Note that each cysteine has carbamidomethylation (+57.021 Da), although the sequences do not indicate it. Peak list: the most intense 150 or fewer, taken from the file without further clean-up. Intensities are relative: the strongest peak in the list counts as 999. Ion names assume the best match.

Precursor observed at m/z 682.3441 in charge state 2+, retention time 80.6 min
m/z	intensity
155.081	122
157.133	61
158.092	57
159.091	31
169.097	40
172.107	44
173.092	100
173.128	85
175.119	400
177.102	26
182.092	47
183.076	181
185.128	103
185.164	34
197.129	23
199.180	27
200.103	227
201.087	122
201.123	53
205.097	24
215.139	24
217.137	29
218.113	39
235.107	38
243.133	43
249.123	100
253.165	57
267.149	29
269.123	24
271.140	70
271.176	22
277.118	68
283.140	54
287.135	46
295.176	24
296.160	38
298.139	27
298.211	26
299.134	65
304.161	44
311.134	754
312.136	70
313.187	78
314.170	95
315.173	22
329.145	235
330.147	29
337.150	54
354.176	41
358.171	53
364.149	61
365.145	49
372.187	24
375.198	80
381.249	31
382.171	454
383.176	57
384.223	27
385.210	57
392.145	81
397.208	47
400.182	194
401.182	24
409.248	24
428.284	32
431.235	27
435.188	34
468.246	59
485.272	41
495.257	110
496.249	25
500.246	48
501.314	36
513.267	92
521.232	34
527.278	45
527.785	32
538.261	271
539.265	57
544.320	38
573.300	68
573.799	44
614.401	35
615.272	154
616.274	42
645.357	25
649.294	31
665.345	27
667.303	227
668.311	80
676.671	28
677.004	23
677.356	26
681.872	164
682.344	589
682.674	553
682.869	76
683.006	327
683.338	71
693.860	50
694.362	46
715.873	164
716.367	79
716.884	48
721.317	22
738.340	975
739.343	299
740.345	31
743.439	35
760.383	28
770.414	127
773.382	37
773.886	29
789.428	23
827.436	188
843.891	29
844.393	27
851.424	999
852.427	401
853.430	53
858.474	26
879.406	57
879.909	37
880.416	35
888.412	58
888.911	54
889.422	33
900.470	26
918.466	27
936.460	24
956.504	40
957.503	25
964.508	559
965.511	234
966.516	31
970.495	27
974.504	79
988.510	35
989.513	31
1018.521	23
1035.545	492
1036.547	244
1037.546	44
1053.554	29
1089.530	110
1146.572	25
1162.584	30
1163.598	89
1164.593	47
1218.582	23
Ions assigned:
175.119: y1
304.161: y2
375.198: y3
538.261: y4
667.303: y5
738.340: y6
851.424: y7
964.508: y8
1035.545: y9
1163.598: y10
201.087: b2
329.145: b3
400.182: b4
513.267: b5
158.092: y1-NH3
287.135: y2-NH3
358.171: y3-NH3
521.232: y4-NH3
649.294: y5-H2O
721.317: y6-NH3
1018.521: y9-NH3
1146.572: y10-NH3
573.300: y10-H2O++
183.076: b2-H2O
311.134: b3-H2O
382.171: b4-H2O
495.257: b5-H2O
173.092: a2
372.187: a4
485.272: a5
682.344: p++
157.133: AL-CO internal
172.107: AQ-CO internal
185.128: AL internal
200.103: AQ internal
235.107: YA internal
271.140: AQA internal
296.160: IAE-H2O internal
298.211: ALI internal
313.187: QAL internal
314.170: IAE internal
364.149: AEY internal
384.223: AQAL internal
435.188: AEYA internal
312.136: b3-H2O iso1
315.173: IAE internal iso1
330.147: b3 iso1
383.176: b4-H2O iso1
401.182: b4 iso1
539.265: y4 iso1
573.799: y10-H2O++ iso1
668.311: y5 iso1
739.343: y6 iso1
740.345: y6 iso2
852.427: y7 iso1
853.430: y7 iso2
965.511: y8 iso1
966.516: y8 iso2
1036.547: y9 iso1
1037.546: y9 iso2
1164.593: y10 iso1
Potential peptides:
  EAQALIAEYAER: confident, 99%
Mods: none; Formula: C59H94N16O21; Calculated mass: 1362.6779 Da; Precursor error: -3.1 ppm; Share of listed intensity explained: 66%; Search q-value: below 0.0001; Residues the ladder does not order: E1-A2
Probably co-isolated: LRDDDTPMSRDELAAALR (3+), giving b4 500.246, y5 501.314, y6 614.401, b5 615.272, y7 743.439

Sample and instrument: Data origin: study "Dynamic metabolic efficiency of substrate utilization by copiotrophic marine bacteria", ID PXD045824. Organisms in this study: Alteromonas macleodii and Ruegeria pomeroyi DSS-3. Enzymatic digestion was performed using trypsin. Source instrument: Orbitrap Fusion.